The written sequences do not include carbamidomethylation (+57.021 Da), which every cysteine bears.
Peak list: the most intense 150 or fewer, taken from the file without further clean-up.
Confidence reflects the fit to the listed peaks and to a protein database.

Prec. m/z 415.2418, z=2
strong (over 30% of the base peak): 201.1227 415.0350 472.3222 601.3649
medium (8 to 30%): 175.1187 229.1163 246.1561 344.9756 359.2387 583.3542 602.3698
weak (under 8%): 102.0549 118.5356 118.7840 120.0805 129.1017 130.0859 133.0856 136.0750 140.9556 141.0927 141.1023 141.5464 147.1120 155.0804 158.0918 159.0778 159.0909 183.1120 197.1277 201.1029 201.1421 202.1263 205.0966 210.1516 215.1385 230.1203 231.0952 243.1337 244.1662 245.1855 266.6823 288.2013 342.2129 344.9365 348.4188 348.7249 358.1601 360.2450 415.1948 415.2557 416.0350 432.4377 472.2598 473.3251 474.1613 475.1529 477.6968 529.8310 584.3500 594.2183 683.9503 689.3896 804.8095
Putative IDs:
- DLEILAR | 0.90
- LDELIAR | 0.05
Modifications: none
Elemental formula: C36H64N10O12
Calculated monoisotopic mass: 828.4705 Da
Mass error: -1.8 ppm
Intensity explained: 66%
Backbone bonds with an ion: 5 of 6
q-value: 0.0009
Observed mass: 828.469 Da
Stretches of unproven order: D1-L2
Marked peaks for the leading candidate: a2+ (201.1227) | y5+ (601.3649) | y4+ (472.3222) | b2+ (229.1163) | y3+ (359.2387) | y1+ (175.1187) | y5+ M+1 (602.3698) | y5-H2O+ (583.3542) | y2+ (246.1561) | b3+ (358.1601) | internal LE-CO (215.1385) | internal LE (243.1337) | a2+ M+1 (202.1263) | immonium E (102.0549) | y3-NH3+ (342.2129) | y4+ M+1 (473.3251) | y1-NH3+ (158.0918) | y3+ M+1 (360.2450) | y6-H2O++ (348.7249) | b2+ M+1 (230.1203)

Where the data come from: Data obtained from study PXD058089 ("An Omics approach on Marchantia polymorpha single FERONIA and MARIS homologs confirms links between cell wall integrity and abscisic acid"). In terms of species, the sample is from Marchantia polymorpha. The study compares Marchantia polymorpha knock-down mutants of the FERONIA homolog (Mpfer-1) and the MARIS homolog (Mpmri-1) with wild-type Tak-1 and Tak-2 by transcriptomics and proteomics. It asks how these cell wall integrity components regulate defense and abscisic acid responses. Enzyme used for proteolysis: trypsin. Instrument used: Q Exactive Plus. Fragmentation used: HCD.